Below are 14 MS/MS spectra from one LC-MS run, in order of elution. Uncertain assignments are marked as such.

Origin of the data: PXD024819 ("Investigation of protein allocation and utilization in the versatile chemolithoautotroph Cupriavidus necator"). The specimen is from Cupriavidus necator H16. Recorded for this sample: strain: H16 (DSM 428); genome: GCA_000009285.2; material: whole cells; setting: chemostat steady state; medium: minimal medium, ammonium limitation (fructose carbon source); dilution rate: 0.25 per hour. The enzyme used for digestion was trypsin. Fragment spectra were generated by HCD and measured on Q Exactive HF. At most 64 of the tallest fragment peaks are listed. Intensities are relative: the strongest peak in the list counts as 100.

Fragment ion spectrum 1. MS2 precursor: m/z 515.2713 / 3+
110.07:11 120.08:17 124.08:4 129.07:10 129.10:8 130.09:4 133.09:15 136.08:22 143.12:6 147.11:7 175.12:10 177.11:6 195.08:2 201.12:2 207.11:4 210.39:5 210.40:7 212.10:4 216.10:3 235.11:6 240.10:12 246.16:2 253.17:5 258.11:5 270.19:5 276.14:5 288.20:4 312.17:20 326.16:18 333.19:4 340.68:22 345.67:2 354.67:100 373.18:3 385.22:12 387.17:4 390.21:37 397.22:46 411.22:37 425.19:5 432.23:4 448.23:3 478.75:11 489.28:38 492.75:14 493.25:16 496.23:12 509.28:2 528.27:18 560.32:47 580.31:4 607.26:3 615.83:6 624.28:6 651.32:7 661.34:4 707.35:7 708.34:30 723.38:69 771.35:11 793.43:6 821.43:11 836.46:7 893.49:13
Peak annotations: no assignments
Proposed peptide: no reliable match

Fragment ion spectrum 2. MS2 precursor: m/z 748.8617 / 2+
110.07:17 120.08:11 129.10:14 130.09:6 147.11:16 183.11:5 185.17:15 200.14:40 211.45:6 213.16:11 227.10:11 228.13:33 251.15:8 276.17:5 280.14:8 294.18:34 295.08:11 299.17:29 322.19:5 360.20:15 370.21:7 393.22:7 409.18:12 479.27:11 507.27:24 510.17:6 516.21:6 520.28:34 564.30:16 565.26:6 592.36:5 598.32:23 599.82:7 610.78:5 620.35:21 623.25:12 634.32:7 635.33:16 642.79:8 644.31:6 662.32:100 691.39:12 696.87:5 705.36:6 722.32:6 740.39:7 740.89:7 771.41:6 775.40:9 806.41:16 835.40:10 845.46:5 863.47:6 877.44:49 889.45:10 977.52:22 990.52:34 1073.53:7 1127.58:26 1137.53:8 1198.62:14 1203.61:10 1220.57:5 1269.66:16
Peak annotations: no assignments
Proposed peptide: none found
A peptide near this m/z would explain some peaks: NIAAHLATANPEFK (2+, m/z 748.90): y1 147.11, b2 228.13, y2 294.18, b3 299.17, b4 370.21, b5 507.27, y4 520.28, b6 620.35, b7 691.39, y6 705.36, y7 806.41, b9 863.47, y8 877.44, b10 977.52, y9 990.52, y10 1127.58, y11 1198.62, b12 1203.61, y12 1269.66

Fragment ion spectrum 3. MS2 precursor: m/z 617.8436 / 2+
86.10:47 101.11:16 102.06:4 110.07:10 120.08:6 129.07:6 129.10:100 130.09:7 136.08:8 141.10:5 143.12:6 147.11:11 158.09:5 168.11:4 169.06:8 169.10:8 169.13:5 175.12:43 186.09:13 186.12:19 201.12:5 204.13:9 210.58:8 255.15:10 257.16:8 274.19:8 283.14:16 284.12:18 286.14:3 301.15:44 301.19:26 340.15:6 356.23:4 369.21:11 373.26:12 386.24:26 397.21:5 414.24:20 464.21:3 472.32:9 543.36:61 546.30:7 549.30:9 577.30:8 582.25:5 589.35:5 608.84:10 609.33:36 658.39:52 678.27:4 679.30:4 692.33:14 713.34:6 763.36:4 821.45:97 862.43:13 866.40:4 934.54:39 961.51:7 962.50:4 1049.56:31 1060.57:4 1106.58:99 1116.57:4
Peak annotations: no assignments
Proposed peptide: unknown

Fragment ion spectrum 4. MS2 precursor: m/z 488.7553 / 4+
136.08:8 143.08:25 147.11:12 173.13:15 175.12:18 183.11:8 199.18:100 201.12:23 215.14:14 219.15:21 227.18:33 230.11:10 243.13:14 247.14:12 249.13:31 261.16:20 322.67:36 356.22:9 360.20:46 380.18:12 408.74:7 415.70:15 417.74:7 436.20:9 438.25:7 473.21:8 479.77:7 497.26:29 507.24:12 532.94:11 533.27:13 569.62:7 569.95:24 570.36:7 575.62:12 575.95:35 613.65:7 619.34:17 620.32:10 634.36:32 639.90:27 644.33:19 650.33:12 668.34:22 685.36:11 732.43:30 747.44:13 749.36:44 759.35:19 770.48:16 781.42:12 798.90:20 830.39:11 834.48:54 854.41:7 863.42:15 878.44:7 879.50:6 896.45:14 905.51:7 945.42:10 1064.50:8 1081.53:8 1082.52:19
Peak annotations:
  175.12 y1 +R
  360.20 y3 +GQ
  497.26 y4 +H
  249.13 y4^2+
  644.33 y5 +F
  322.67 y5^2+
  759.35 y6 +D
  380.18 y6^2+
  830.39 y7 +A
  415.70 y7^2+
  575.62 y15^3+
  227.18 b2 +II
  356.22 b3 +E
  854.41 y15-NH3^2+
  199.18 a2
  575.95 y15^3+ 13C
Proposed peptide: IIEVARPDLNADFHGQR selected as M+1, 0.90

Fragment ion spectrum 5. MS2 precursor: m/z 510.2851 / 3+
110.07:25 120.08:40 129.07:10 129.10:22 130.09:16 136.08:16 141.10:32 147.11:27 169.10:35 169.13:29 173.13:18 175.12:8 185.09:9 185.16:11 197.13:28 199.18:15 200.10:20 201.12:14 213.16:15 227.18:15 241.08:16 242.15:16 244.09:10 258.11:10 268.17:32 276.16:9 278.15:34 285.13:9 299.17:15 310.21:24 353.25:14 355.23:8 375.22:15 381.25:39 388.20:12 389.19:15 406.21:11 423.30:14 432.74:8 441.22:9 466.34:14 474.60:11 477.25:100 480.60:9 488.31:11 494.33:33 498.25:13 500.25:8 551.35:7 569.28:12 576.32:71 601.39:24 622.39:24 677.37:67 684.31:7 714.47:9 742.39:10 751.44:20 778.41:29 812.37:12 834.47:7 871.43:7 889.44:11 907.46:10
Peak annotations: no assignments
Proposed peptide: unassigned

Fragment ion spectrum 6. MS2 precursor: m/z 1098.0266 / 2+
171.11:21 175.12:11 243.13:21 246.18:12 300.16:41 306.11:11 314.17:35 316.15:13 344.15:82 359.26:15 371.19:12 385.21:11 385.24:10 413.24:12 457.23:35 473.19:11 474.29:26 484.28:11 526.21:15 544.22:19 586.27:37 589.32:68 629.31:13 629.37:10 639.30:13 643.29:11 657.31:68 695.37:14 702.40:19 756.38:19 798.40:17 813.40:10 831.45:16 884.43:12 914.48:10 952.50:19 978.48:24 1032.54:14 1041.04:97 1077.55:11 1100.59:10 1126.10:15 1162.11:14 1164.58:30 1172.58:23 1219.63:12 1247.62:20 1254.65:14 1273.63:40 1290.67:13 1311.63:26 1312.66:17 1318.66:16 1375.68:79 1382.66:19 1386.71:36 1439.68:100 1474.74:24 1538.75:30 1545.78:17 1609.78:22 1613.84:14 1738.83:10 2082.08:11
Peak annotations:
  175.12 y1 +R
  1382.66 y13
  1538.75 y14 +R
  1609.78 y15 +A
  586.27 b4
  657.31 b5 +A
  813.40 b6 +R
  1474.74 y14-CH4SO
  1545.78 y15-CH4SO
  639.30 b5-H2O
  629.31 a5
Proposed peptide: HEYRARMQVVAAEGM[Oxidation]TSSR, 0.15 or HEYRARM[Oxidation]QVVAAEGMTSSR, 0.10

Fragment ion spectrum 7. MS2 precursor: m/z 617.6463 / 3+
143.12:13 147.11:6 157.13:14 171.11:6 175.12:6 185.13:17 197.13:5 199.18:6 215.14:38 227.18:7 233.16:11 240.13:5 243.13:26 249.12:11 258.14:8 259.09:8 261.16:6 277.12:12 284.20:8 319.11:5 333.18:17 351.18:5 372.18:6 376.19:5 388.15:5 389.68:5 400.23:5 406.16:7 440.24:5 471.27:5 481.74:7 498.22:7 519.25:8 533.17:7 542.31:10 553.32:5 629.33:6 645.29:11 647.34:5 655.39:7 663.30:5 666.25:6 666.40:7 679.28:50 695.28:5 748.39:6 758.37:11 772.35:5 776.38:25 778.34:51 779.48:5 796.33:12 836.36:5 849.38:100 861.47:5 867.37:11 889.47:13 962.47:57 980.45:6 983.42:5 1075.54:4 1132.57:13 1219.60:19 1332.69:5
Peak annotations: no assignments
Proposed peptide: unknown

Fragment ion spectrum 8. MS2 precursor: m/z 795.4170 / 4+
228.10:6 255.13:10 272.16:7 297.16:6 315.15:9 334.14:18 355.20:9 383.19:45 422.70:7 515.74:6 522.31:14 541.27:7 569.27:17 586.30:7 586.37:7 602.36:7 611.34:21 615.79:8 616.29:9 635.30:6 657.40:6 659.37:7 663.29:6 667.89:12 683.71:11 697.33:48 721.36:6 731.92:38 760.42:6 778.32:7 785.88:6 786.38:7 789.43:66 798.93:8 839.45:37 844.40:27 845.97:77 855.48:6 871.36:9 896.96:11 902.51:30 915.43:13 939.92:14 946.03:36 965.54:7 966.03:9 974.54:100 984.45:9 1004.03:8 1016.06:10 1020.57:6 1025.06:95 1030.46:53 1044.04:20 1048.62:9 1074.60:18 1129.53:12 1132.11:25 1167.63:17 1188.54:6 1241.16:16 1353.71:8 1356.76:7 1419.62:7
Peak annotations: no assignments
Proposed peptide: no confident match

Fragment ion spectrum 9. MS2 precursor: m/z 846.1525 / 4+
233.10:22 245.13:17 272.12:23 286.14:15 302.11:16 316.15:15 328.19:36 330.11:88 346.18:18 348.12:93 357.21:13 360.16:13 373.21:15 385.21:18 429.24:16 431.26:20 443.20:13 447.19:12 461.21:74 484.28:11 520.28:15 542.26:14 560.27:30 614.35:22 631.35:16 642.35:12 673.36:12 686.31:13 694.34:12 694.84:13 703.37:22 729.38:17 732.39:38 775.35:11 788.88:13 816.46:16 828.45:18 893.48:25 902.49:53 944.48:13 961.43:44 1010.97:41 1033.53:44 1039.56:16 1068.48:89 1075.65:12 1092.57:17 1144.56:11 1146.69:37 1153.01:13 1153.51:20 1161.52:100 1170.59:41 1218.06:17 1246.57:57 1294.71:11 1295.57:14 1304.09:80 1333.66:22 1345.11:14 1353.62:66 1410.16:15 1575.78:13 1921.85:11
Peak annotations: no assignments
Proposed peptide: none found

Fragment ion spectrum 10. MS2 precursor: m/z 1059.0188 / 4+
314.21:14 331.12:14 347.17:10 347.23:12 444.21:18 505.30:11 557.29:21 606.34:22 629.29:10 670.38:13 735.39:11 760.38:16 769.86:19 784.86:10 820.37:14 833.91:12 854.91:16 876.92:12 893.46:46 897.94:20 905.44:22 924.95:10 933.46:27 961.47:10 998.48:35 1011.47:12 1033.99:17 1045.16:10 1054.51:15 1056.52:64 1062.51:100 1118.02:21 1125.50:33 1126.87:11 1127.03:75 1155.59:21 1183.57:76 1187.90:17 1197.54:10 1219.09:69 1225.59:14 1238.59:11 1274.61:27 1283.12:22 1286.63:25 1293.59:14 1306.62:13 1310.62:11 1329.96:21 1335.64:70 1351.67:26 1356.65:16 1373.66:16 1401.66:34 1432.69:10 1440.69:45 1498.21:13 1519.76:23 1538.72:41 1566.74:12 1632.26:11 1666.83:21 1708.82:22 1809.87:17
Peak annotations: no assignments
Proposed peptide: not identified

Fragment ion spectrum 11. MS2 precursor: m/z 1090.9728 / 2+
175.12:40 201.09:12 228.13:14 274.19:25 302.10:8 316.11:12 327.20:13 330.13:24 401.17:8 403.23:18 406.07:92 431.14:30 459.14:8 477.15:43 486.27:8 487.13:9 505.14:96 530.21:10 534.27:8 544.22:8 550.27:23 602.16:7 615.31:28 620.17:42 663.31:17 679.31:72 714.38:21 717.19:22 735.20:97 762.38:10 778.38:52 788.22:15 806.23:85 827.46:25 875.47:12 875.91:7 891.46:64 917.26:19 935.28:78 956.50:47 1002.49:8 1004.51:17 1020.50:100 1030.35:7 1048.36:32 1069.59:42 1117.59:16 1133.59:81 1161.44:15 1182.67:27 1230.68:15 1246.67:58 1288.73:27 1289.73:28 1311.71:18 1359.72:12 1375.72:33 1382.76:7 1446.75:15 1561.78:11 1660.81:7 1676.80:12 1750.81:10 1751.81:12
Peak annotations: no assignments
Proposed peptide: unassigned

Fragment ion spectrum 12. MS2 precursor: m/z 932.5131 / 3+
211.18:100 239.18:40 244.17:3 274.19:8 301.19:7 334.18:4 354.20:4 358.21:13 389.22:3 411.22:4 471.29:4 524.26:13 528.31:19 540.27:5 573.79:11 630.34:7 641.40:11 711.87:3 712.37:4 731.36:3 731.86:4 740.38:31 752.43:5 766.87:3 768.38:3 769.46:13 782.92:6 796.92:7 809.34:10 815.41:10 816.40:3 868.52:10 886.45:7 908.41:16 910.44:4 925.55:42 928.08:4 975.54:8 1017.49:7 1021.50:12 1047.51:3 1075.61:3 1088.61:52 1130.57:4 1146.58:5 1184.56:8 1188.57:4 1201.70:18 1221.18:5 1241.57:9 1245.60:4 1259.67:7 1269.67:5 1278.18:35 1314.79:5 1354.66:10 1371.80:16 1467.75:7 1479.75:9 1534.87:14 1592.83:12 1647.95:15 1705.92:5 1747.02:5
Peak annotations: no assignments
Proposed peptide: no confident match

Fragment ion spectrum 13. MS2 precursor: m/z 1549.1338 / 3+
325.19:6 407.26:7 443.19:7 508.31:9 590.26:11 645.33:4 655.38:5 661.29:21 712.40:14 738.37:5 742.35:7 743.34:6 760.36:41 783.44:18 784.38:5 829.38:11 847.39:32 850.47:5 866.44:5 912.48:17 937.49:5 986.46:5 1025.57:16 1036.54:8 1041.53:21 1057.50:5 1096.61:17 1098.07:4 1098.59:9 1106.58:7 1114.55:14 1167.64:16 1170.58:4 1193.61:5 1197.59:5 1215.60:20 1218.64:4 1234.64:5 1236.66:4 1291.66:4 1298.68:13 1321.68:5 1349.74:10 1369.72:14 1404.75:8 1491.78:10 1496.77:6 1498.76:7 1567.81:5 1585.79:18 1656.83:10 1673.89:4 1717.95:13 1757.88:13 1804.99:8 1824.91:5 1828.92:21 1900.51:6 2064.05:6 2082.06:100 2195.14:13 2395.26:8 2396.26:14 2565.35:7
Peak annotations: no assignments
Proposed peptide: not identified

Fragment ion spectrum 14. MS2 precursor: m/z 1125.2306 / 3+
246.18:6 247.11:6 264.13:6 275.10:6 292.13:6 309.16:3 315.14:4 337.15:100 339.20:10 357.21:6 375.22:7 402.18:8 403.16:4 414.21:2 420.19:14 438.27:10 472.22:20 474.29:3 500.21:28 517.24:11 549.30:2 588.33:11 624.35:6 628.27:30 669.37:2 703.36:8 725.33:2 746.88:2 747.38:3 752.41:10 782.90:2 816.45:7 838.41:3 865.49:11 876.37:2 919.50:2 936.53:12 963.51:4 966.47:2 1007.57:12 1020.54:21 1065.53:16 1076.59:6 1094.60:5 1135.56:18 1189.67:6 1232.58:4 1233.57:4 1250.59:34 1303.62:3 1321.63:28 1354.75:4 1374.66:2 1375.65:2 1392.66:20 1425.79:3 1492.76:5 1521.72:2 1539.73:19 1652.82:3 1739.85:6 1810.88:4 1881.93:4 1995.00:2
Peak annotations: no assignments
Proposed peptide: no peptide assigned